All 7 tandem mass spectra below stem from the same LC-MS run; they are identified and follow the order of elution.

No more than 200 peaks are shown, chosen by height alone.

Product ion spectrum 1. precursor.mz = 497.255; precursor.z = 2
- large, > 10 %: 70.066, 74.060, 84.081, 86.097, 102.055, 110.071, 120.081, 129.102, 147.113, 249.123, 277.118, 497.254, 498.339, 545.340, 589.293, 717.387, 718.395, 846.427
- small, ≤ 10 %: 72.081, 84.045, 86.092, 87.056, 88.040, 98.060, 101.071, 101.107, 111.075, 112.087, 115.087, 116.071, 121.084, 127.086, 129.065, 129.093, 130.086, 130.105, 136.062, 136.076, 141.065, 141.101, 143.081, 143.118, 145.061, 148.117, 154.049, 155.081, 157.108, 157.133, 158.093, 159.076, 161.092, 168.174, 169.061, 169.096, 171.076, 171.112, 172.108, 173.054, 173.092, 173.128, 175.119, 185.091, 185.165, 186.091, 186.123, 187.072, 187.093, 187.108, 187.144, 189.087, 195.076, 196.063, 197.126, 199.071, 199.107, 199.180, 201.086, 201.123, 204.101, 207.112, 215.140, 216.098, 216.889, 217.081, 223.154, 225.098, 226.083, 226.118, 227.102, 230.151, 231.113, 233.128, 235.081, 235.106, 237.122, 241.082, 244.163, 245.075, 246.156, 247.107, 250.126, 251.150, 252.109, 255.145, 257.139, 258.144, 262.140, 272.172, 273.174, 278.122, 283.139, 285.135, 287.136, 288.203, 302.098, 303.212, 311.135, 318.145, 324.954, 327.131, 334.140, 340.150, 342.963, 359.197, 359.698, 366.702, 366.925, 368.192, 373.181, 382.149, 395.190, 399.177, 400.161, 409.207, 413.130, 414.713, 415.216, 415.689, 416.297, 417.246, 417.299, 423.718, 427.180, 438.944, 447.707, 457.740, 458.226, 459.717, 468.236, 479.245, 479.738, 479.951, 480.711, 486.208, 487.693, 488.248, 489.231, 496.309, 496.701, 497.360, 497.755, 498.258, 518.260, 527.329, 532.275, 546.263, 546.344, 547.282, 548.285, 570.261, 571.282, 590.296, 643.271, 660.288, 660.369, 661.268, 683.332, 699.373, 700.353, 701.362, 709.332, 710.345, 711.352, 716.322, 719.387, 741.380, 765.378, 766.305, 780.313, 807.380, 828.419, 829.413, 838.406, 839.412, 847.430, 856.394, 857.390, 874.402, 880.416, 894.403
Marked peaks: 147.11 y1 +K | 303.21 y2 +R | 416.30 y3 +L | 545.34 y4 +E | 660.37 y5 +D | 717.39 y6 +G | 359.20 y6++ | 846.43 y7 +E | 423.72 y7++ | 277.12 b2 +FE | 334.14 b3 +G | 129.10 y1-H2O | 130.09 y1-NH3 | 527.33 y4-H2O | 699.37 y6-H2O | 828.42 y7-H2O | 414.71 y7-H2O++ | 415.69 b7-NH3++ | 249.12 a2 | 488.25 precursor-H2O++ | 497.25 precursor++ | 145.06 internal GD-CO | 159.08 internal EG-CO | 169.06 internal EG-H2O | 173.05 internal GD | 187.07 internal EG | 217.08 internal DE-CO | 245.08 internal DE | 302.10 internal EGD | 84.05 imm E-H2O | 84.08 imm K-NH3 | 86.10 imm L/I | 88.04 imm D | 101.11 imm K | 102.06 imm E | 112.09 imm R-NH3 | 120.08 imm F | 121.08 imm F 13C | 130.11 y1-H2O 13C | 148.12 y1 13C | 250.13 a2 13C | 278.12 b2 13C | 359.70 y6++ 13C | 415.22 y7-H2O++ 13C | 417.30 y3 13C | 497.76 precursor++ 13C | 498.26 precursor++ 13C2 | 546.34 y4 13C | 718.40 y6 13C | 847.43 y7 13C
Rank 1: FEGDELRK 99%
PTMs: none; Bond coverage: 7 of 7; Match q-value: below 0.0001; Residues whose order the peaks leave open: none
Likely co-fragmented peptide: GPQYGSVER (2+, m/z 496.74): 155.08 b2 | 175.12 y1 | 283.14 b3 | 547.28 y5 | 710.35 y6 | 838.41 y7

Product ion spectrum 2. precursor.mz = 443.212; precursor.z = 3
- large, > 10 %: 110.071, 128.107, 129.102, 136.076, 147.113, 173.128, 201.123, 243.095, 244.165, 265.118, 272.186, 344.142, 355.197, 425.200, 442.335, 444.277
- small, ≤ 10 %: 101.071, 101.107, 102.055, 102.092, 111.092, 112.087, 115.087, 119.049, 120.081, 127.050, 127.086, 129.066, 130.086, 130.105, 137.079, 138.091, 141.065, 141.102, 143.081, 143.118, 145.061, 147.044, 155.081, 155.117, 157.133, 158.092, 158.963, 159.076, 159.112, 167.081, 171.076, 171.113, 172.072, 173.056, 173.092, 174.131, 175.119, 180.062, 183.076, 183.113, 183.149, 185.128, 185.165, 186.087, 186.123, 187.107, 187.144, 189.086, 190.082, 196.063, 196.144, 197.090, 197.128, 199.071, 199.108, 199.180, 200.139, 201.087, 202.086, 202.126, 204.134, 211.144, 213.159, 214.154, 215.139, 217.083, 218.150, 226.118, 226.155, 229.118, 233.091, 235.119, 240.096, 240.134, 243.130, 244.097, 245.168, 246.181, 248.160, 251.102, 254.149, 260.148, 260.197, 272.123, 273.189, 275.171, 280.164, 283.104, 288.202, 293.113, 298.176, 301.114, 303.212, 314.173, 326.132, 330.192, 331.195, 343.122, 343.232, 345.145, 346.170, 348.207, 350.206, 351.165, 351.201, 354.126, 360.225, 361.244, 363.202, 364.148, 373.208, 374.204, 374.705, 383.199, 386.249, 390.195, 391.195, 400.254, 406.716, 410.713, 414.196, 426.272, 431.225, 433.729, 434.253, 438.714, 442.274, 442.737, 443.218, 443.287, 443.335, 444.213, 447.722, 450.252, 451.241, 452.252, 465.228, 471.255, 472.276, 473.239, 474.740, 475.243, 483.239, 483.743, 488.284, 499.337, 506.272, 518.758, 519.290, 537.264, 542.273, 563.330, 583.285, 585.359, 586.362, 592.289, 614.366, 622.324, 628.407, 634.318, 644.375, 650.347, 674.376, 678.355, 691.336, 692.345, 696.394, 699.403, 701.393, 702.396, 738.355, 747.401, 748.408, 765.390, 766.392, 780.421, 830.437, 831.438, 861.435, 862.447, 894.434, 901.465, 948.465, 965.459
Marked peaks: 147.11 y1 +K | 519.29 y4 +SRE | 260.15 y4++ | 634.32 y5 +D | 691.34 y6 +G | 346.17 y6++ | 861.44 y8 +GI | 431.23 y8++ | 948.47 y9 +S | 474.74 y9++ | 129.10 y1-H2O | 130.09 y1-NH3 | 251.10 a2 | 101.11 imm K | 102.06 imm E | 112.09 imm R-NH3 | 136.08 imm Y | 130.11 y1-H2O 13C | 137.08 imm Y 13C | 475.24 y9++ 13C | 692.35 y6 13C
Rank 1: YDTSGIGDSREK 90%
PTMs: none; Bond coverage: 6 of 11; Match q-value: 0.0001; Residues whose order the peaks leave open: Y1-T3, G5-I6, S9-E11

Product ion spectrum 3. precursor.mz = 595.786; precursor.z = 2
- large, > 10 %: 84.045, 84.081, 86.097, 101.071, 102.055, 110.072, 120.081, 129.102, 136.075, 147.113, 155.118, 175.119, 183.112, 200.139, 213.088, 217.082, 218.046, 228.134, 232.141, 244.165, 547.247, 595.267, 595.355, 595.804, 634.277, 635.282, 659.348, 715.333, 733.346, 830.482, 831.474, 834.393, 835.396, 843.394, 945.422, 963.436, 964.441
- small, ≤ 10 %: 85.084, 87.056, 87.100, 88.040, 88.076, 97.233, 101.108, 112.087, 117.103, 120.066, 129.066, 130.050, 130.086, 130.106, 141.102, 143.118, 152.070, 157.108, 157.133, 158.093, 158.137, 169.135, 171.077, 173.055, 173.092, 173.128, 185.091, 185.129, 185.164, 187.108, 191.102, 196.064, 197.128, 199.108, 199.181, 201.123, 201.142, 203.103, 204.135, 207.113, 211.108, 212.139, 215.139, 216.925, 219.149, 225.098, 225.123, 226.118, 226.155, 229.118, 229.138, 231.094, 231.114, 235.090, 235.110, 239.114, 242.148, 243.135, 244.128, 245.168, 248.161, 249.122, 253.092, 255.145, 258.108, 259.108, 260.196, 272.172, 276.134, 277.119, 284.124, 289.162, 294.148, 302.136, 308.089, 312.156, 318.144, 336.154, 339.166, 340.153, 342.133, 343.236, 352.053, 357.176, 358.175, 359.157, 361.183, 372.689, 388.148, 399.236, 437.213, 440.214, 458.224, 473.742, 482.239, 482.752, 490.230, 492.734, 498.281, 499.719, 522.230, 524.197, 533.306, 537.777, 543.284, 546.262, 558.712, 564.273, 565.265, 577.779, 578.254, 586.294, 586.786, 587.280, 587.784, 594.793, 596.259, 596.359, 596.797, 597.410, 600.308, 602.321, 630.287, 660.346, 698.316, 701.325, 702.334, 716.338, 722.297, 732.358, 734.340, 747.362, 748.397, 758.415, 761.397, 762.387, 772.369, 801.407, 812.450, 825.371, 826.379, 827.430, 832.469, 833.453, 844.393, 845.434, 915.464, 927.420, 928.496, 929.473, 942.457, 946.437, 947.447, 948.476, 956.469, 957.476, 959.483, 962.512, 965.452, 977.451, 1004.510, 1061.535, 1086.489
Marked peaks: 175.12 y1 +R | 232.14 y2 +G | 361.18 y3 +E | 490.23 y4 +E | 547.25 y5 +G | 634.28 y6 +S | 733.35 y7 +V | 834.39 y8 +T | 963.44 y9 +E | 228.13 b2 +NI | 357.18 b3 +E | 458.22 b4 +T | 157.11 y1-H2O | 158.09 y1-NH3 | 715.33 y7-H2O | 358.18 y7-H2O++ | 945.42 y9-H2O | 211.11 b2-NH3 | 339.17 b3-H2O | 340.15 b3-NH3 | 440.21 b4-H2O | 87.06 a1 | 200.14 a2 | 586.79 precursor-H2O++ | 173.13 internal TV-CO | 183.11 internal TV-H2O | 187.11 internal VS | 201.12 internal TV | 215.14 internal IE-CO | 225.12 internal IE-H2O | 226.12 internal VSG-H2O | 243.14 internal IE | 244.13 internal VSG | 84.05 imm E-H2O | 86.10 imm L/I | 102.06 imm E | 112.09 imm R-NH3 | 87.10 imm L/I 13C | 201.14 a2 13C | 229.14 b2 13C | 635.28 y6 13C | 716.34 y7-H2O 13C | 835.40 y8 13C | 964.44 y9 13C | 965.45 y9 13C2
Rank 1: NIETVSGEEGR 99%
PTMs: none; Bond coverage: 9 of 10; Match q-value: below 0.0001; Residues whose order the peaks leave open: N1-I2

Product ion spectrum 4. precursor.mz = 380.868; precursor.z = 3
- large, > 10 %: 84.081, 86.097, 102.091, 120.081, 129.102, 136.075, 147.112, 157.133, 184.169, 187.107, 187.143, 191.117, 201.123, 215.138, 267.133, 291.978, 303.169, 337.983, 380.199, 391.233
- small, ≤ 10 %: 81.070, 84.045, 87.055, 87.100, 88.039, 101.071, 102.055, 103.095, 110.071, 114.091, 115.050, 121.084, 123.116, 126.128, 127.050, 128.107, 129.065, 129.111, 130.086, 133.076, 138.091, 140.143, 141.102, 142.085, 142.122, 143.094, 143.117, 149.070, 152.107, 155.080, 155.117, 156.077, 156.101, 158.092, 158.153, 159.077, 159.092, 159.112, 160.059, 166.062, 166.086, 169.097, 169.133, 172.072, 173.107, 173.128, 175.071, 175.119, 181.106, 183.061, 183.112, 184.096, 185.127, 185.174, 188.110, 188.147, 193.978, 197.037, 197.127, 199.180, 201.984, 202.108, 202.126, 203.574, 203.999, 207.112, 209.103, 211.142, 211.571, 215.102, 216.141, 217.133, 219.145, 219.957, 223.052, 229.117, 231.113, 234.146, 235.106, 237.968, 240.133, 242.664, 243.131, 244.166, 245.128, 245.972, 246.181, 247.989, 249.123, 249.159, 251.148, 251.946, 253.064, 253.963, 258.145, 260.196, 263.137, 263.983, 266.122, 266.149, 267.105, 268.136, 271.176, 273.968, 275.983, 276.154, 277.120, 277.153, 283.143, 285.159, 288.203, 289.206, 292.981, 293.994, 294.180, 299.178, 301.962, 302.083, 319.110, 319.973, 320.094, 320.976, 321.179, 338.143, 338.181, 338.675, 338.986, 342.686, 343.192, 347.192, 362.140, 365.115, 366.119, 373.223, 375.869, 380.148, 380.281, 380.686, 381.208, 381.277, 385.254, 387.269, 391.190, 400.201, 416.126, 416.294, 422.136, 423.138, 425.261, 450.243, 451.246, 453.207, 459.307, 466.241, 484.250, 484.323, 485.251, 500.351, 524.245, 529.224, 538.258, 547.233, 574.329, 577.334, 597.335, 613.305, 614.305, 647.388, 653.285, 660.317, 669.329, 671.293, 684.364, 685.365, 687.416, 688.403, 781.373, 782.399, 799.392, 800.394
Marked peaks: 147.11 y1 +K | 276.15 y2 +E | 347.19 y3 +A | 484.25 y4 +H | 597.34 y5 +I | 684.36 y6 +S | 342.69 y6++ | 799.39 y7 +D | 400.20 y7++ | 267.13 y7+++ | 229.12 b2 +DL | 129.10 y1-H2O | 130.09 y1-NH3 | 258.15 y2-H2O | 466.24 y4-H2O | 781.37 y7-H2O | 391.19 y7-H2O++ | 88.04 a1 | 201.12 a2 | 338.14 internal HAE | 338.18 internal SIH | 453.21 internal DSIH | 84.05 imm E-H2O | 84.08 imm K-NH3 | 86.10 imm L/I | 102.06 imm E | 110.07 imm H | 87.10 imm L/I 13C | 202.13 a2 13C | 485.25 y4 13C | 685.37 y6 13C | 800.39 y7 13C
Rank 1: DLIDSIHAEK 99%
PTMs: none; Bond coverage: 8 of 9; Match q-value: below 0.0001; Residues whose order the peaks leave open: D1-L2

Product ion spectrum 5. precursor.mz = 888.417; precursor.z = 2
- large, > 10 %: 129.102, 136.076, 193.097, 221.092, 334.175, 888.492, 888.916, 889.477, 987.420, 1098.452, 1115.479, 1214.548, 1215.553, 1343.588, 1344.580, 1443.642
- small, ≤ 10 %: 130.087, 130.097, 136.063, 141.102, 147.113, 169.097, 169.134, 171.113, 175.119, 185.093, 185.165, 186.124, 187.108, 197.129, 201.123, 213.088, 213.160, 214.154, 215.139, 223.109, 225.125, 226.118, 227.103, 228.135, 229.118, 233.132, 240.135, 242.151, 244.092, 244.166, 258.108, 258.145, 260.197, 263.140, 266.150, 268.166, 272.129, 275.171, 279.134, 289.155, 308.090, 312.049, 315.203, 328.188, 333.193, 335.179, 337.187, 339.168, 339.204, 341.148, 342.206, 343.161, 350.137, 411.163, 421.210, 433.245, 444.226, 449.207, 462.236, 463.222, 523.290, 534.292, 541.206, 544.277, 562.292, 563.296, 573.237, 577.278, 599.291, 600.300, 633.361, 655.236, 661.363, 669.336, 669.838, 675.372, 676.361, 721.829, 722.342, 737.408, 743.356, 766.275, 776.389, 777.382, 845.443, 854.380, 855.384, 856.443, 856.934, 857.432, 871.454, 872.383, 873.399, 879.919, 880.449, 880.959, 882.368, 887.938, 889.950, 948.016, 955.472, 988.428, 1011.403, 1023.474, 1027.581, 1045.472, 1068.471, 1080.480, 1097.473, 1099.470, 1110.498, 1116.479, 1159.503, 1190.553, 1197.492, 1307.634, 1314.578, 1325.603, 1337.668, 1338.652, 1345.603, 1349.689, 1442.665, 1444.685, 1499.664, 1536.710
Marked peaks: 147.11 y1 +K | 333.19 y2 +W | 462.24 y3 +E | 599.29 y4 +H | 743.36 y6 +GS | 872.38 y7 +E | 987.42 y8 +D | 1115.48 y9 +Q | 1214.55 y10 +V | 1343.59 y11 +E | 1442.67 y12 +V | 721.83 y12++ | 221.09 b2 +GY | 334.18 b3 +I | 433.25 b4 +V | 562.29 b5 +E | 661.36 b6 +V | 1314.58 b12 | 1443.64 b13 +E | 129.10 y1-H2O | 130.09 y1-NH3 | 444.23 y3-H2O | 854.38 y7-H2O | 1097.47 y9-H2O | 1098.45 y9-NH3 | 1325.60 y11-H2O | 544.28 b5-H2O | 193.10 a2 | 534.29 a5 | 633.36 a6 | 879.92 precursor-NH3++ | 185.17 internal IV-CO | 201.12 internal VE-CO | 213.16 internal IV | 228.14 internal VQ | 229.12 internal VE | 244.09 internal QD | 328.19 internal VEV | 343.16 internal VQD | 411.16 internal EGSH | 136.08 imm Y | 335.18 b3 13C | 563.30 b5 13C | 600.30 y4 13C | 855.38 y7-H2O 13C | 988.43 y8 13C | 1116.48 y9 13C | 1215.55 y10 13C | 1344.58 y11 13C
Rank 1: GYIVEVQDEGSHEWK 99%
PTMs: none; Bond coverage: 12 of 14; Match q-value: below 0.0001; Residues whose order the peaks leave open: G1-Y2, G10-S11

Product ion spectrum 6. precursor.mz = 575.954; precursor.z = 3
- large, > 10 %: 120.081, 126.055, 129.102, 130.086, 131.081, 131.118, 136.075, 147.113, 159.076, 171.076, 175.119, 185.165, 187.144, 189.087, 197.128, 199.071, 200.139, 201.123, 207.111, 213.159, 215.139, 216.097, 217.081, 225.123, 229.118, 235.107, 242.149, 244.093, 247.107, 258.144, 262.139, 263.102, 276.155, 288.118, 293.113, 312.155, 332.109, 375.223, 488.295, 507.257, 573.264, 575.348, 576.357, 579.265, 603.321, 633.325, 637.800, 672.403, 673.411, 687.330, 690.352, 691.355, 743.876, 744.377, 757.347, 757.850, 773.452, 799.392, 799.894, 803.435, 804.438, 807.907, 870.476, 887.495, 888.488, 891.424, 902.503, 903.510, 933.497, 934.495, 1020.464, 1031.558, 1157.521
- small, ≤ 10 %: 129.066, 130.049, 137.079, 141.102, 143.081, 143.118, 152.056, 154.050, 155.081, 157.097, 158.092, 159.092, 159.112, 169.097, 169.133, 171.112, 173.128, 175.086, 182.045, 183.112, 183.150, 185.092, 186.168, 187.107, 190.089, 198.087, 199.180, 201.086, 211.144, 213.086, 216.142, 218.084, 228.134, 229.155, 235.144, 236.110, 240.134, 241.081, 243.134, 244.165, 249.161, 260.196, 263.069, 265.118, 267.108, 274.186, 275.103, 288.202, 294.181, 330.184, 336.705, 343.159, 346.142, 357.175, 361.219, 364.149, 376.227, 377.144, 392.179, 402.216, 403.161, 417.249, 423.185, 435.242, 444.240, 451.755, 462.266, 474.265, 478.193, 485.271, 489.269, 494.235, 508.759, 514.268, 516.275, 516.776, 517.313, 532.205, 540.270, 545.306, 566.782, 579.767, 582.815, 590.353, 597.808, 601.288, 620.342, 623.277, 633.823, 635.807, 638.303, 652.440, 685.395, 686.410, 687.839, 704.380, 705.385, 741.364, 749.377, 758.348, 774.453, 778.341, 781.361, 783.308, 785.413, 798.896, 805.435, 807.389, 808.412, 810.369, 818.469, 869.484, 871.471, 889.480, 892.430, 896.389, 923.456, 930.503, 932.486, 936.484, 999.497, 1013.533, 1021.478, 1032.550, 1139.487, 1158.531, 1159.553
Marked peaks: 147.11 y1 +K | 276.16 y2 +E | 375.22 y3 +V | 778.34 y6 +C[Carbamidomethyl]QD | 891.42 y7 +L | 1020.46 y8 +E | 1157.52 y9 +H | 579.27 y9++ | 635.81 y10++ +I | 757.35 y12++ +NE | 213.16 b2 +LV | 129.10 y1-H2O | 130.09 y1-NH3 | 258.14 y2-H2O | 930.50 b8-H2O | 781.36 b13-H2O++ | 185.17 a2 | 186.17 a2 13C | 376.23 y3 13C | 579.77 y9++ 13C | 757.85 y12++ 13C | 758.35 y12++ 13C2 | 892.43 y7 13C | 1158.53 y9 13C
Rank 1: LVNEIHELC[Carbamidomethyl]QDVEK 90%
PTMs: carbamidomethylation on C9; Bond coverage: 9 of 13; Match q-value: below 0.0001; Residues whose order the peaks leave open: L1-V2, N3-E4, C9-D11
Likely co-fragmented peptide: DFNTPLTVSR (2+, m/z 575.30): 175.12 y1 | 263.10 b2 | 361.22 y3 | 377.14 b3 | 462.27 y4 | 478.19 b4 | 575.35 y5 | 672.40 y6 | 773.45 y7 | 887.50 y8

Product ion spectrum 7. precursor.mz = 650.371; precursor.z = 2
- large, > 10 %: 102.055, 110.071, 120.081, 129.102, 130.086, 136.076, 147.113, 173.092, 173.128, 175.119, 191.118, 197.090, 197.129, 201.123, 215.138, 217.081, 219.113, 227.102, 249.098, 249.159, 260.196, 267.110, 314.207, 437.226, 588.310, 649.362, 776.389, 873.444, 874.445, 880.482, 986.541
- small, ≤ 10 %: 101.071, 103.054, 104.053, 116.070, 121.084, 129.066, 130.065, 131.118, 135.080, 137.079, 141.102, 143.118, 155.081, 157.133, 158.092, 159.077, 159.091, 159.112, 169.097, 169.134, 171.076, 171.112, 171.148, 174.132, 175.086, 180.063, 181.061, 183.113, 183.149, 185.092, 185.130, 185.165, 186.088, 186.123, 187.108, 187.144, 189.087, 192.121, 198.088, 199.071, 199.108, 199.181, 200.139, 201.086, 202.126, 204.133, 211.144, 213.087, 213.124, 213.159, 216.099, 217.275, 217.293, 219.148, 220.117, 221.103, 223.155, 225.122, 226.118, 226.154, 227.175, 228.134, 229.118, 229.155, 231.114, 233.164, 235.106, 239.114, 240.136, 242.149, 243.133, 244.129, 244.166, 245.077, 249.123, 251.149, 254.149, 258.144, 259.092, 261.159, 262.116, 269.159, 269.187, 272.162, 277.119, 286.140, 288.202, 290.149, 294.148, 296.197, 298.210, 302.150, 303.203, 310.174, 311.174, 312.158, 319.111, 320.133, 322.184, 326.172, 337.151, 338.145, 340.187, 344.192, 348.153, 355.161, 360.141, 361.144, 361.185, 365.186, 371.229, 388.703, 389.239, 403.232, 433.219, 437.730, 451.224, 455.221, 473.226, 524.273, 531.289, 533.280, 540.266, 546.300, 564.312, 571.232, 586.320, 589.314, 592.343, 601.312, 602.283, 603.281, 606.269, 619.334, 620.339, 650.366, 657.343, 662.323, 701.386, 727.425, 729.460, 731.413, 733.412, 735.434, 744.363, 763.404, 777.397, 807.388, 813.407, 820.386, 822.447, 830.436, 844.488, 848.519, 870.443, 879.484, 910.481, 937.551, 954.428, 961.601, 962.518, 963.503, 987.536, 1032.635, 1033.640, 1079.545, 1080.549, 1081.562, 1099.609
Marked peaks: 175.12 y1 +R | 322.18 y2 +F | 564.31 y4 +EI | 776.39 y6 +PD | 388.70 y6++ | 873.44 y7 +P | 437.23 y7++ | 986.54 y8 +L | 1099.61 y9 +I | 201.12 b2 +SI | 314.21 b3 +I | 158.09 y1-NH3 | 546.30 y4-H2O | 662.32 y5-NH3 | 183.11 b2-H2O | 296.20 b3-H2O | 173.13 a2 | 650.37 precursor++ | 602.28 internal PDEIF | 102.06 imm E | 120.08 imm F | 121.08 imm F 13C | 174.13 a2 13C | 202.13 b2 13C | 437.73 y7++ 13C | 777.40 y6 13C | 874.45 y7 13C | 987.54 y8 13C
Rank 1: SIILPPDEIFR 99%
PTMs: none; Bond coverage: 7 of 10; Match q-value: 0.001; Residues whose order the peaks leave open: S1-I2, P6-D7, E8-I9

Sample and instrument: Sample source (organism): Danio rerio. Proteomics of whole brain homogenates from zebrafish larvae carrying the gabra1 sa43718 nonsense allele compared with wildtype siblings. Pools of nine brains per genotype with two biological replicates were analysed to find proteins with abnormal expression after loss of gabra1 function. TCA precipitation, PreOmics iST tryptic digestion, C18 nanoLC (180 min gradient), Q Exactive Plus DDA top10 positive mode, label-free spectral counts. The sample: material: whole brain homogenate. Proteolysis was carried out with trypsin.